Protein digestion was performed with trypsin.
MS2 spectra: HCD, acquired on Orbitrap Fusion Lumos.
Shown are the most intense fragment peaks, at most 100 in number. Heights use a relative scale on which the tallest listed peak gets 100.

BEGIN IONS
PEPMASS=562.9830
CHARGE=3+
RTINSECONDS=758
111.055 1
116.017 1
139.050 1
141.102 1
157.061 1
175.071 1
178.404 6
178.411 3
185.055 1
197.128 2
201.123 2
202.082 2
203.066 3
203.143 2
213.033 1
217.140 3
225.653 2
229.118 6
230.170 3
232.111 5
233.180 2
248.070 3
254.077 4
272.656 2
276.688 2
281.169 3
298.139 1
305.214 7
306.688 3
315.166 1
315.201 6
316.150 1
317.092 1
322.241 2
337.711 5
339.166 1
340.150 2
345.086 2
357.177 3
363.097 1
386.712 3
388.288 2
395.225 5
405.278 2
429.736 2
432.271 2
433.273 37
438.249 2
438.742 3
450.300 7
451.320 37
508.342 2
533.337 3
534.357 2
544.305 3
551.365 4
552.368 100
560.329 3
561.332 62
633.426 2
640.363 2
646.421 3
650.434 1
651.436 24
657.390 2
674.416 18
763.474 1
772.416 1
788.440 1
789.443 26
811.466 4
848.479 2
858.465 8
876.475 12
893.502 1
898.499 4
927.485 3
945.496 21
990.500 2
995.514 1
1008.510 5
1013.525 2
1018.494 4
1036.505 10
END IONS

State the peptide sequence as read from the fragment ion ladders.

Precursor neutral mass is 1685.927 Da (m/z 562.9830, charge state 3+).

y ions in order from the C-terminus, measured from water plus a proton (19.018):
y1 451.320: +432.302 = K(+304.21)
y2 552.368: +101.048 = T
y3 651.436: +99.068 = V
y4 811.466: +160.030 = C(+57.02)
y5 898.499: +87.033 = S
y6 1013.525: +115.026 = D
Mass difference, last y ion to MH+: 673.41 = an unresolved gap

b ladder, read from the N-terminal end, beginning with a proton (1.007):
b1 433.273: +432.266 = Q with the terminal +304.21
b2 561.332: +128.059 = Q
b3 674.416: +113.084 = L/I
b4 789.443: +115.027 = D
b5 876.475: +87.032 = S
b6 1036.505: +160.030 = C(+57.02)
Remainder from the last b ion to MH+ minus water: 632.42 = an unresolved gap

The match is the peptide [TMTpro]-QQLDSC[Carbamidomethyl]VTK[TMTpro]. Its calculated mass is 1685.927 Da. These steps cannot tell L from I.

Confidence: near certain, 99%
Marked peaks:
mz,ion
451.320,y1 +K[TMTpro]
552.368,y2 +T
276.688,y2++
651.436,y3 +V
811.466,y4 +C[Carbamidomethyl]
898.499,y5 +S
1013.525,y6 +D
433.273,b1 +[TMTpro]-Q
561.332,b2 +Q
674.416,b3 +L
789.443,b4 +D
876.475,b5 +S
1036.505,b6 +C[Carbamidomethyl]
534.357,y2-H2O
633.426,y3-H2O
995.514,y6-H2O
544.305,b2-NH3
657.390,b3-NH3
772.416,b4-NH3
858.465,b5-H2O
1018.494,b6-H2O
405.278,a1
533.337,a2
646.421,a3
848.479,a5
1008.510,a6
175.071,int DS-CO
185.055,int DS-H2O
201.123,int VT
203.066,int DS
229.118,int LD
248.070,int SC[Carbamidomethyl]
298.139,int LDS-H2O
316.150,int LDS
345.086,int DSC[Carbamidomethyl]-H2O
357.177,int QLD
363.097,int DSC[Carbamidomethyl]
305.214,whole tag